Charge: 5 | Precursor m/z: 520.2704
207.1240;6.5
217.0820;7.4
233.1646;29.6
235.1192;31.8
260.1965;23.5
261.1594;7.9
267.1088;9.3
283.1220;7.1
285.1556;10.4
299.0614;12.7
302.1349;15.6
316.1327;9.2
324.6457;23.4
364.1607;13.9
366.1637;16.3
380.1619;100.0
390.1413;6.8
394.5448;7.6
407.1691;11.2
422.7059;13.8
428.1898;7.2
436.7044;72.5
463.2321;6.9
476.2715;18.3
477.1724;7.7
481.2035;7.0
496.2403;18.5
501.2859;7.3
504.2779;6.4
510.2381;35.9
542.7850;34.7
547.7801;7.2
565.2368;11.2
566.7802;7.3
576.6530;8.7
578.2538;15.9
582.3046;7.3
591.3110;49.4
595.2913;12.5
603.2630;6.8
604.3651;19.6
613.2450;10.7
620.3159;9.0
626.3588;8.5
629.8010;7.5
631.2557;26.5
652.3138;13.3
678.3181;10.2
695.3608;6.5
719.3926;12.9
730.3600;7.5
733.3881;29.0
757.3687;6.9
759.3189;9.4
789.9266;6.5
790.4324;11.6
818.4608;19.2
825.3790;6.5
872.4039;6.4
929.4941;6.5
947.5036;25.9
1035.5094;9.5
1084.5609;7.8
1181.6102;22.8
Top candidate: (+57.02)-HPDSHQLFIGNLPHEVDKSELK
Match confidence: low
Other possibilities: HPD(+57.02)SHQLFIGNLPHEVDKSELK (very low); HPDSH(+57.02)QLFIGNLPHEVDKSELK (very low)
Positional isomers that this scan does not fully resolve.
Assigned peaks under the best match: 380.16 b6(2+), 436.70 b7(2+), 591.31 y10(2+), 510.24 b8(2+), 542.79 y9(2+), 235.12 PH internal, 233.16 LF-28 internal, 733.39 y13(2+), 631.26 b5, 947.50 y8, 260.20 y2, 1181.61 y10, 604.37 y5, 818.46 y7, 476.27 y4, 578.25 PHEVD internal, 364.16 PHE internal, 652.31 b11(2+), 719.39 y6, 595.29 b10(2+), 790.43 y14(2+) M+1, 565.24 PDSHQ internal, 407.17 b3, 613.25 b5-18, 285.16 IGN internal, 678.32 PDSHQL internal, 759.32 b6, 267.11 HE internal, 316.13 b5(2+), 261.16 LF internal, 1084.56 y9, 394.54 y10(3+), 217.08 SE internal, 582.30 y10-18(2+), 566.78 b9(2+), 428.19 b7-17(2+), 481.20 HEVD internal, 463.23 PHEV internal, 603.26 a5, 207.12 PH-28 internal, 789.93 y14(2+), 929.49 y8-18, 872.40 b7

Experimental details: The biological source of the sample is Homo sapiens. Paclitaxel-arrested 293T cells lysed, anti-FLAG immunoprecipitation, SDS-PAGE, in-gel tryptic digestion; nano-LC C18 120 min gradient, Q Exactive HF-X DDA, ion trap CID MS/MS; Sequest HT/Proteome Discoverer and SAINT scoring. Experimental condition: strain: HEK293T; material: cells; treatment: paclitaxel (mitotic arrest); time: mitosis; medium: DMEM with 10% fetal bovine serum; extract: anti-FLAG immunoprecipitation, in-gel digest. Digestion: trypsin. Fragmentation | HCD.